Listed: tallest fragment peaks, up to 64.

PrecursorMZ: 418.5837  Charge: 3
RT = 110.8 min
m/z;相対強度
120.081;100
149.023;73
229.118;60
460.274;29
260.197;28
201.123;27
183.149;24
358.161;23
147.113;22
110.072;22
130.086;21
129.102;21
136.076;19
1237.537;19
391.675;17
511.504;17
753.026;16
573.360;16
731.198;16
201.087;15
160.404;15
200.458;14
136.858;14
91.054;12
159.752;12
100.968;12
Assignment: VEEILPIAEIK
Confidence: very strong
Elemental formula: C58H100N12O18 | Monoisotopic mass: 1252.7279 Da | Explained intensity: 37% | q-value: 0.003 | From protein: Transcriptional regulatory protein FlgR (flgR, O25408) | Location: 311-321 | Neutral mass: 1252.729 Da
Interpreted peaks:
ion	m/z
b2	229.12
y4	460.27
y2	260.20
a2	201.12
b3	358.16
y1	147.11
y1-NH3	130.09
y1-H2O	129.10
y5	573.36

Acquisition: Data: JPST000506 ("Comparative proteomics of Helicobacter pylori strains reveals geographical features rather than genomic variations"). Digestion of the proteins employed trypsin.